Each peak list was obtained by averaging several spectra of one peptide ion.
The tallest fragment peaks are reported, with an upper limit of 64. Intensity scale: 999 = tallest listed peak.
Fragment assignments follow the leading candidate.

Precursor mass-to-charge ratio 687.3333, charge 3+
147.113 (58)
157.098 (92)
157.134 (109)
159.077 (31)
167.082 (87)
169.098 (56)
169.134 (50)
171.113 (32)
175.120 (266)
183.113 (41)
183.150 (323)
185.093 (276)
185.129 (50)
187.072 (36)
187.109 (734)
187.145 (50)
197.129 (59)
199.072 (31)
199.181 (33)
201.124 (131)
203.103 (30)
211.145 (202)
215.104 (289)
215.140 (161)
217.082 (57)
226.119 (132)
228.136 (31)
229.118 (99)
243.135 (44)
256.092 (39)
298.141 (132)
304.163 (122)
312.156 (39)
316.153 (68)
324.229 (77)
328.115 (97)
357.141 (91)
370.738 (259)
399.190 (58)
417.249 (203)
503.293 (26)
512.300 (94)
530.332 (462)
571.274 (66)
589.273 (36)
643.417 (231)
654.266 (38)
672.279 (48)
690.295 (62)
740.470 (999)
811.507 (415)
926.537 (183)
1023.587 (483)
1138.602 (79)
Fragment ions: {"internal TG": 159.077, "internal AP": 169.098, "y1": 175.120, "internal VT-H2O": 183.113, "internal PI-CO": 183.150, "internal TT-H2O": 185.093, "internal DA": 187.072, "a2": 187.109, "internal TL-CO": 187.145, "internal TL-H2O": 197.129, "internal DT-H2O": 199.072, "internal VT": 201.124, "internal TT": 203.103, "internal PI": 211.145, "b2": 215.104, "internal TL": 215.140, "internal DT": 217.082, "internal LE": 243.135, "b3-H2O": 298.141, "y2": 304.163, "b3": 316.153, "internal PII": 324.229, "internal DPD": 328.115, "y6++": 370.738, "b4-H2O": 399.190, "y3": 417.249, "y9-H2O++": 503.293, "y9++": 512.300, "y4": 530.332, "y5": 643.417, "b7-H2O": 672.279, "b7": 690.295, "y6": 740.470, "y7": 811.507, "y8": 926.537, "y9": 1023.587}
Possible sequences:
1) DVTTGDTLC(ox)DPDAPIILER, probability 0.99
Modifications: oxidation on C9
Chemical formula: C86H142N22O34S
Calculated monoisotopic mass: 2058.9780 Da
Protein match: Elongation factor G (fusA, P0A6M8)
Location: 390-408
Order taken from the database: D1-V2, T4-T7, L8-D10

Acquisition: This one is from Escherichia coli. Note that fragmentation was by HCD.